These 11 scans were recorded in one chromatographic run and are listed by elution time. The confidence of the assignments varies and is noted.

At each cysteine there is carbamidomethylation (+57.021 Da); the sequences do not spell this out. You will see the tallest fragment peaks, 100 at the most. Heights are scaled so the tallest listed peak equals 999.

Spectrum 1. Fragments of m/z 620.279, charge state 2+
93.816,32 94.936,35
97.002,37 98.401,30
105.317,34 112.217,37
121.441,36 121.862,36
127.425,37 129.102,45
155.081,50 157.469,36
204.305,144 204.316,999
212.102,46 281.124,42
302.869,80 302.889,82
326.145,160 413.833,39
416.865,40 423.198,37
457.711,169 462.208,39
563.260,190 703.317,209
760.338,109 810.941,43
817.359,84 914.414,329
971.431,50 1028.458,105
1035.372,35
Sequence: GGPGGPGGPGGPM[Dioxidation]GR (moderate)
Peaks accounted for:
m/z 155.081: int GP
m/z 212.102: b3
m/z 326.145: b5
m/z 423.198: b6
m/z 457.711: y10++
m/z 462.208: b7-H2O
m/z 563.260: y13++
m/z 703.317: y7
m/z 760.338: y8
m/z 817.359: y9
m/z 914.414: y10
m/z 971.431: y11
m/z 1028.458: y12

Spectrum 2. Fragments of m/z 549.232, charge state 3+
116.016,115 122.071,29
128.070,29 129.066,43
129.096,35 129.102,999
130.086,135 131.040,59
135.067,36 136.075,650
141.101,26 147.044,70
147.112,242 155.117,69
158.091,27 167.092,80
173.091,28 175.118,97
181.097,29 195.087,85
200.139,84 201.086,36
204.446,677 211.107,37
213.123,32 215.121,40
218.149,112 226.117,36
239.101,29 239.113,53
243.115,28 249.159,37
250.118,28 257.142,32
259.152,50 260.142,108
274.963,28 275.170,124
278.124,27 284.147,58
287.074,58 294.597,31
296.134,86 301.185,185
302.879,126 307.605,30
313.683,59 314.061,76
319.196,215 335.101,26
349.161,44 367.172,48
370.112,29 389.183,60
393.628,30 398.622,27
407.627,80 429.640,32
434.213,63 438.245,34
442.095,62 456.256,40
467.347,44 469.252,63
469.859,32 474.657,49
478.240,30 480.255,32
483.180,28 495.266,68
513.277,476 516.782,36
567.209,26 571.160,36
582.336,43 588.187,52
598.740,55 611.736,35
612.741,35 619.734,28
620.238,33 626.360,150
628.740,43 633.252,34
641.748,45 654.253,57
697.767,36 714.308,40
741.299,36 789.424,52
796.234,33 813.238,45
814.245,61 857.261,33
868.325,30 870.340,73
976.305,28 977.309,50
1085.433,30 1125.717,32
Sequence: MKETAENYLGHTAK with an iron(III) ion in place of three protons (+52.911 Da); the site is not settled (strong)
Peaks accounted for:
m/z 129.102: y1-H2O
m/z 130.086: y1-NH3
m/z 136.075: immonium Y
m/z 147.112: y1
m/z 200.139: y2-H2O
m/z 218.149: y2
m/z 243.115: b2-NH3
m/z 257.142: y5++
m/z 260.142: b2
m/z 278.124: int GHT-H2O
m/z 296.134: int GHT
m/z 301.185: y3-H2O
m/z 313.683: y6++
m/z 319.196: y3
m/z 367.172: int GHTA
m/z 389.183: b3
m/z 438.245: y4-H2O
m/z 456.256: y4
m/z 495.266: y5-H2O
m/z 513.277: y5
m/z 567.209: b9++
m/z 626.360: y6
m/z 789.424: y7
m/z 857.261: b7

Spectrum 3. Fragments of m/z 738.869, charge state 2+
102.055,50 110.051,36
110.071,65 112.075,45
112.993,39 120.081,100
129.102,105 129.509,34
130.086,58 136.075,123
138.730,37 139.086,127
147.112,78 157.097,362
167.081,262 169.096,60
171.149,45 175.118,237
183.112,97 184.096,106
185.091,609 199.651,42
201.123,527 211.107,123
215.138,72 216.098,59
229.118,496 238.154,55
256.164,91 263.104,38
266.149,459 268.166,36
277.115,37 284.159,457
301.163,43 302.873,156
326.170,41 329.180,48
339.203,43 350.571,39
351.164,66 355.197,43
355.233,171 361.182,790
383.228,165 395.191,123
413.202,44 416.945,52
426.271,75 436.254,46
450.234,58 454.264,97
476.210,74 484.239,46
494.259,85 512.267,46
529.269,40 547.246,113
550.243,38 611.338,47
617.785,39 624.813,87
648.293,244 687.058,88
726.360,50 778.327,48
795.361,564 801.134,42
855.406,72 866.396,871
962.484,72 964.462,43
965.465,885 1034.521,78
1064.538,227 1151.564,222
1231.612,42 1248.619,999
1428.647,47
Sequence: [Delta:H(2)C(2)]-TTPSVVAFTADGER (moderate)
Peaks accounted for:
m/z 102.055: immonium E
m/z 120.081: immonium F
m/z 157.097: int PS-CO
m/z 167.081: int PS-H2O
m/z 175.118: y1
m/z 185.091: int PS
m/z 201.123: a2
m/z 211.107: b2-H2O
m/z 229.118: b2
m/z 266.149: int PSV-H2O
m/z 284.159: int PSV
m/z 326.170: b3
m/z 361.182: y3
m/z 383.228: int PSVV
m/z 395.191: b4-H2O
m/z 413.202: b4
m/z 454.264: int PSVVA
m/z 476.210: y4
m/z 494.259: b5-H2O
m/z 512.267: b5
m/z 547.246: y5
m/z 611.338: b6
m/z 624.813: y12++
m/z 648.293: y6
m/z 778.327: y7-NH3
m/z 795.361: y7
m/z 866.396: y8
m/z 965.465: y9
m/z 1064.538: y10
m/z 1151.564: y11
m/z 1248.619: y12

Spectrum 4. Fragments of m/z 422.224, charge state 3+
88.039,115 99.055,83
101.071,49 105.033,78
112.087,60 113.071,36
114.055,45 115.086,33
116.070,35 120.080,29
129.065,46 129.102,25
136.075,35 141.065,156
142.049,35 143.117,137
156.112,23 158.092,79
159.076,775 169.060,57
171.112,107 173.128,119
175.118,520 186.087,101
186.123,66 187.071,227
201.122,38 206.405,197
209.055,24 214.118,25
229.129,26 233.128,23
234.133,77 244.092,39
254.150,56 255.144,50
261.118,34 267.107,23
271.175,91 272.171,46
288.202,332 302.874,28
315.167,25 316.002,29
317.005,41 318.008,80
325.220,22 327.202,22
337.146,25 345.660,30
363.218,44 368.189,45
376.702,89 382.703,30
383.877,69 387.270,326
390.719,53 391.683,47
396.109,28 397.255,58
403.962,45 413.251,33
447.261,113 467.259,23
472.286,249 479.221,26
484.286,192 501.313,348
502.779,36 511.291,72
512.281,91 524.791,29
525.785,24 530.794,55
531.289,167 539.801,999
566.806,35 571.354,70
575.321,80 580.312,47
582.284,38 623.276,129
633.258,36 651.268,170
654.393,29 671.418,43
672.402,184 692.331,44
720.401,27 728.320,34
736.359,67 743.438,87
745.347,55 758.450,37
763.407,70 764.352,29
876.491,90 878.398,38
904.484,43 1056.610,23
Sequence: no peptide assigned

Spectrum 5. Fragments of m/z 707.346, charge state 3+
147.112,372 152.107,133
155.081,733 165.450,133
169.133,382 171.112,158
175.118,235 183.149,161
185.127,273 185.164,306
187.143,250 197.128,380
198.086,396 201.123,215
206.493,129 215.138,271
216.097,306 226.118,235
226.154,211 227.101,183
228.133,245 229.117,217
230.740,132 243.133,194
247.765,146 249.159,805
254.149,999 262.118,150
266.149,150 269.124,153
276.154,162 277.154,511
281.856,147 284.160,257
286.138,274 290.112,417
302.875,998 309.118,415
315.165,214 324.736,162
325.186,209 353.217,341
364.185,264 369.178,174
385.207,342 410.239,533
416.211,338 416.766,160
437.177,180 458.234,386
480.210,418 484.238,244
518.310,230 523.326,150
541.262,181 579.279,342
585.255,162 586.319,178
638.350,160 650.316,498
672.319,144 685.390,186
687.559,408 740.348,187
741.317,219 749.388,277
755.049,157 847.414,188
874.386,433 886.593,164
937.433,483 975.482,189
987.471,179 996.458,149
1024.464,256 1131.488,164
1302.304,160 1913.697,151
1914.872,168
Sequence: [Delta:H(2)C(2)]-GAVVGIDLGTTNSCVAVM[Oxidation]EGK (strong)
Peaks accounted for:
m/z 147.112: y1
m/z 155.081: b2
m/z 226.154: a3
m/z 254.149: b3
m/z 286.138: int GID
m/z 315.165: y3-H2O
m/z 353.217: b4
m/z 385.207: int VGID
m/z 410.239: b5
m/z 416.211: y4-CH4SO
m/z 480.210: y4
m/z 523.326: b6
m/z 579.279: y5
m/z 586.319: y6-CH4SO
m/z 638.350: b7
m/z 650.316: y6
m/z 685.390: y7-CH4SO
m/z 749.388: y7

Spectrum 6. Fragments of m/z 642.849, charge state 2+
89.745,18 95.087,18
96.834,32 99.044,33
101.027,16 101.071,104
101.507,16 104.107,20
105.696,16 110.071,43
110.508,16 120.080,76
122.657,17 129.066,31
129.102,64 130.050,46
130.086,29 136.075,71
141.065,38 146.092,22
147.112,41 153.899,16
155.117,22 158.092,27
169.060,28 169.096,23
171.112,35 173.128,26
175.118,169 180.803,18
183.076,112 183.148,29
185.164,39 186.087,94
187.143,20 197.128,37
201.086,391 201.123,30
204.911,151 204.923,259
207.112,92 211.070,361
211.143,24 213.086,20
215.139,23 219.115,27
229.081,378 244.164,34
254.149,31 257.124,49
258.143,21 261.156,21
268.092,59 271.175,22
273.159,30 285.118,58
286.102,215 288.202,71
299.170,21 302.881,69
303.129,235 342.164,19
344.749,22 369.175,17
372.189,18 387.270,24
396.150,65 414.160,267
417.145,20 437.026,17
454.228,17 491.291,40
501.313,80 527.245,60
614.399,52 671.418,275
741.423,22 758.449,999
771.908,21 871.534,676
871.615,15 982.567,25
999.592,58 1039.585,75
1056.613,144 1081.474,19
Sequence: [Acetyl]-DAGQISGLNVLR (moderate)
Peaks accounted for:
m/z 101.071: immonium Q
m/z 129.066: int AG
m/z 130.050: a1
m/z 158.092: y1-NH3
m/z 171.112: int GL
m/z 173.128: int IS-CO
m/z 175.118: y1
m/z 186.087: int GQ
m/z 201.086: a2
m/z 201.123: int IS
m/z 211.070: b2-H2O
m/z 229.081: b2
m/z 257.124: int AGQ
m/z 258.143: int ISG
m/z 268.092: b3-H2O
m/z 271.175: y2-NH3
m/z 286.102: b3
m/z 288.202: y2
m/z 299.170: int GQI
m/z 372.189: int SGLN
m/z 387.270: y3
m/z 396.150: b4-H2O
m/z 414.160: b4
m/z 491.291: y9-H2O++
m/z 501.313: y4
m/z 527.245: b5
m/z 614.399: y5
m/z 671.418: y6
m/z 741.423: y7-NH3
m/z 758.449: y7
m/z 871.534: y8
m/z 982.567: y9-NH3
m/z 999.592: y9
m/z 1039.585: y10-NH3
m/z 1056.613: y10

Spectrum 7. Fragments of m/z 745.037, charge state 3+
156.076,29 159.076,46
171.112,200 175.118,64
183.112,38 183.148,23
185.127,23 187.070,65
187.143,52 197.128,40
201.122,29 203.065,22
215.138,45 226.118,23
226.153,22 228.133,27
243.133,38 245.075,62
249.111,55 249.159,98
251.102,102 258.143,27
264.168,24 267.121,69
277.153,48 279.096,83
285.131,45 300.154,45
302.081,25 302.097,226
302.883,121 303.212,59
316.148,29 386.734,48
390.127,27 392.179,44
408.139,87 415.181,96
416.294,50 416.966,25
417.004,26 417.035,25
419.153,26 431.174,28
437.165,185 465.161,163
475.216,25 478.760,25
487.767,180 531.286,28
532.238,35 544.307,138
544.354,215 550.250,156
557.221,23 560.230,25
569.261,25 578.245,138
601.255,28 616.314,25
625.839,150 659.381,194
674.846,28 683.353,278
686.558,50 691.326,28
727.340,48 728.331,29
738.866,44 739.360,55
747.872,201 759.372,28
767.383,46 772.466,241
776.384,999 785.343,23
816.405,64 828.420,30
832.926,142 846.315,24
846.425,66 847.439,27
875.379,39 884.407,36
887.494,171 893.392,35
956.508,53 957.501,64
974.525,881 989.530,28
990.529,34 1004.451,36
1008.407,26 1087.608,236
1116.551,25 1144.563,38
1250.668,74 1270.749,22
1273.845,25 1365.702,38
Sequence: unknown

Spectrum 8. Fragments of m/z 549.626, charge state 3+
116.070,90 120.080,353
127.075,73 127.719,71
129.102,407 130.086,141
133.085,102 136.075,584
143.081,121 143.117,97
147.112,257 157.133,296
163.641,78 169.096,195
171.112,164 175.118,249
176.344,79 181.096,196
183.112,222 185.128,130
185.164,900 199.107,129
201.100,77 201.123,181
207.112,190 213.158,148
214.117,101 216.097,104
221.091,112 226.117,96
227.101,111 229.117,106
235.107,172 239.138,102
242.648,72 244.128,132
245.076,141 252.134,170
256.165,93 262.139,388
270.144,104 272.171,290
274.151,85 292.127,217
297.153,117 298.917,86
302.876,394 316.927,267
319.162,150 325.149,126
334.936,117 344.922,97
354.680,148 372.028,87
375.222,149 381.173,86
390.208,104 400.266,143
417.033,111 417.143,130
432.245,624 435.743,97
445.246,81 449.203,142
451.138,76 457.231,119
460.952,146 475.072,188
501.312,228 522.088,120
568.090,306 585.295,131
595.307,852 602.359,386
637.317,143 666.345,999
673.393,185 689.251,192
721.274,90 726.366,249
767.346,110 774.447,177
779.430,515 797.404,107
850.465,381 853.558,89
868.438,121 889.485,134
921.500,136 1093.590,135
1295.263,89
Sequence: VIN[Deamidated]EPTAAALAYGLDK (strong)
Peaks accounted for:
m/z 129.102: y1-H2O
m/z 130.086: y1-NH3
m/z 136.075: immonium Y
m/z 147.112: y1
m/z 185.164: a2
m/z 213.158: b2
m/z 214.117: int AAA
m/z 244.128: y2-H2O
m/z 252.134: int PTA-H2O
m/z 256.165: int AAL
m/z 262.139: y2
m/z 270.144: int PTA
m/z 292.127: int AYG
m/z 375.222: y3
m/z 432.245: y4
m/z 449.203: int YGLD
m/z 457.231: b4
m/z 595.307: y5
m/z 637.317: b6-H2O
m/z 666.345: y6
m/z 726.366: b7
m/z 779.430: y7
m/z 797.404: b8
m/z 850.465: y8
m/z 868.438: b9
m/z 921.500: y9
m/z 1093.590: y11

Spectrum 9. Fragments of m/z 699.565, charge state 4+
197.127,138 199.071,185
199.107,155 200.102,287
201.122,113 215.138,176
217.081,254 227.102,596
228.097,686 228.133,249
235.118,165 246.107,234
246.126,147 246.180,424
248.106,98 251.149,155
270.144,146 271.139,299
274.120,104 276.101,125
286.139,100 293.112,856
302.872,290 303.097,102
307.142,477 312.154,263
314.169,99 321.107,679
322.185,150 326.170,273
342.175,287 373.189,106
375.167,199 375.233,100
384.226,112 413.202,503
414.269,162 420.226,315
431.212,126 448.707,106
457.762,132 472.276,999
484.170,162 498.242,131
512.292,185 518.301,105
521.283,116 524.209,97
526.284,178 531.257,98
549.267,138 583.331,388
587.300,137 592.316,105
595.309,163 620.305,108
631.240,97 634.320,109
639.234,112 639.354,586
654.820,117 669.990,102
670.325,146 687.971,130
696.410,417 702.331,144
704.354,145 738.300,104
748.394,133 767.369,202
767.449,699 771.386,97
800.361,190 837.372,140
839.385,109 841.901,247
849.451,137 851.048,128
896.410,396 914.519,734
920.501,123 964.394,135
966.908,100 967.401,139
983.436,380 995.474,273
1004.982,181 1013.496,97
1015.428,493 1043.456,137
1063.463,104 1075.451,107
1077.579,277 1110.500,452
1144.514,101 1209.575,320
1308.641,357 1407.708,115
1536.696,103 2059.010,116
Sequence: SSAAQAIHPGYGFLSENM[Oxidation]EFAELCK + a sodium ion in place of a proton (+21.982 Da) (site open) (very weak); SSAAQAIHP[Oxidation]GYGFLSENMEFAELCK with a sodium ion in place of a proton (+21.982 Da) (unlocalised) (very weak)
Peaks accounted for (top candidate):
m/z 228.097: b3-H2O
m/z 246.107: b3
m/z 307.142: y2
m/z 420.226: y3
m/z 448.707: y7++
m/z 531.257: y4-H2O
m/z 549.267: y4
m/z 620.305: y5
m/z 767.369: y6
m/z 896.410: y7
m/z 966.908: y16++
m/z 967.401: y16++ M+1
m/z 983.436: y17-CH4SO++
m/z 1015.428: y17++
m/z 1043.456: y8
m/z 1075.451: y18-NH3++

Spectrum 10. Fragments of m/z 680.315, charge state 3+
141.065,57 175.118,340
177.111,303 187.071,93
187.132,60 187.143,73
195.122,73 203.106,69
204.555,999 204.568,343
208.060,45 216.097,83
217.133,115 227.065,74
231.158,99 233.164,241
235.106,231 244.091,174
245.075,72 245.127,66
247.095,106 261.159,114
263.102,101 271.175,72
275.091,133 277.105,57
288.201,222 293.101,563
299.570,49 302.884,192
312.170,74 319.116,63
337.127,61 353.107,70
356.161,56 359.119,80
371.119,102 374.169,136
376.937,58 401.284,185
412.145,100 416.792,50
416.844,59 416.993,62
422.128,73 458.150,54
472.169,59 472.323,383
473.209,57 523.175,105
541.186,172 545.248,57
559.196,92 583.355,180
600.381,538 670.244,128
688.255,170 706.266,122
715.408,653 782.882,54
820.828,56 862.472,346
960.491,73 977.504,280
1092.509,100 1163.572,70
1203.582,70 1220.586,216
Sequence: STN[Ammonia-loss]GDTFLGGEDFDQALLR (moderate)
Peaks accounted for:
m/z 175.118: y1
m/z 187.071: int GE
m/z 216.097: int DQ-CO
m/z 227.065: int ED-H2O
m/z 233.164: int FL-CO
m/z 235.106: int DF-CO
m/z 244.091: int DQ
m/z 245.075: int ED
m/z 261.159: int FL
m/z 263.102: int DF
m/z 271.175: y2-NH3
m/z 288.201: y2
m/z 359.119: int GGED
m/z 371.119: int TN[Ammonia-loss]GD
m/z 401.284: y3
m/z 458.150: b5
m/z 472.323: y4
m/z 541.186: b6-H2O
m/z 559.196: b6
m/z 583.355: y5-NH3
m/z 600.381: y5
m/z 688.255: b7-H2O
m/z 706.266: b7
m/z 715.408: y6
m/z 782.882: y14-NH3++
m/z 862.472: y7
m/z 977.504: y8
m/z 1163.572: y10
m/z 1220.586: y11

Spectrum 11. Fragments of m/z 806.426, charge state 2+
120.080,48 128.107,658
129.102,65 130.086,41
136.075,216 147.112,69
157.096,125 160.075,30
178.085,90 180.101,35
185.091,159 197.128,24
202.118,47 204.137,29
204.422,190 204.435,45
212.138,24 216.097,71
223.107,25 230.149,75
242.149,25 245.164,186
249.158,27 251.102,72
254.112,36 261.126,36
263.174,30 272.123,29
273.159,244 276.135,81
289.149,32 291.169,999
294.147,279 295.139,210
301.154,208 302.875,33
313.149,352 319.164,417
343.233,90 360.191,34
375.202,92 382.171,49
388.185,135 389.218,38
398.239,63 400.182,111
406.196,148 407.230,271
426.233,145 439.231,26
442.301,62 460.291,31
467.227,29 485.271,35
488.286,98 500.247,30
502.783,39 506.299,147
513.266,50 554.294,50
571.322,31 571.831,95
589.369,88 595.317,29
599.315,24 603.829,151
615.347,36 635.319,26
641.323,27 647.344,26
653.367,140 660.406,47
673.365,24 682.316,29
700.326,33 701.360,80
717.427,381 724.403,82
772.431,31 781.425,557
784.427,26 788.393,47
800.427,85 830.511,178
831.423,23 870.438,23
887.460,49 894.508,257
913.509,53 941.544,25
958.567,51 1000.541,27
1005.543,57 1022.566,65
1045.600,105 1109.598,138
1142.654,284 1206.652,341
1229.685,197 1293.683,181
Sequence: [Acetyl]-LYSPSQIGAFVLM[Oxidation]K (moderate)
Peaks accounted for:
m/z 120.080: immonium F
m/z 128.107: a1
m/z 129.102: y1-H2O
m/z 130.086: y1-NH3
m/z 136.075: immonium Y
m/z 147.112: y1
m/z 157.096: int SP-CO
m/z 185.091: int SP
m/z 216.097: int SQ
m/z 223.107: int YS-CO
m/z 230.149: y2-CH4SO
m/z 242.149: int QI
m/z 251.102: int YS
m/z 254.112: int SPS-H2O
m/z 261.126: int LM[Oxidation]
m/z 272.123: int SPS
m/z 276.135: y2-H2O
m/z 291.169: a2
m/z 294.147: y2
m/z 295.139: int PSQ-H2O
m/z 301.154: b2-H2O
m/z 313.149: int PSQ
m/z 319.164: b2
m/z 343.233: y3-CH4SO
m/z 360.191: int VLM[Oxidation]
m/z 375.202: int GAFV
m/z 388.185: b3-H2O
m/z 389.218: y3-H2O
m/z 400.182: int SPSQ
m/z 406.196: b3
m/z 407.230: y3
m/z 426.233: int PSQI
m/z 442.301: y4-CH4SO
m/z 488.286: y4-H2O
m/z 506.299: y4
m/z 554.294: int PSQIGA
m/z 571.831: y11-CH4SO++
m/z 589.369: y5-CH4SO
m/z 595.317: y11-NH3++
m/z 603.829: y11++
m/z 615.347: y12-CH4SO++
m/z 647.344: y12++
m/z 653.367: y5
m/z 660.406: y6-CH4SO
m/z 700.326: b6-H2O
m/z 717.427: y7-CH4SO
m/z 724.403: y6
m/z 781.425: y7
m/z 830.511: y8-CH4SO
m/z 831.423: b7
m/z 870.438: b8-H2O
m/z 894.508: y8
m/z 958.567: y9-CH4SO
m/z 1005.543: y9-NH3
m/z 1022.566: y9
m/z 1045.600: y10-CH4SO
m/z 1109.598: y10
m/z 1142.654: y11-CH4SO
m/z 1206.652: y11
m/z 1229.685: y12-CH4SO
m/z 1293.683: y12

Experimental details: The analysed material came from Mus musculus. Sample conditions: genotype: wild type; treatment: anti-MCCA antibody pull-down. Proteins were cut into peptides with trypsin. Spectra from Q Exactive, fragmentation method HCD.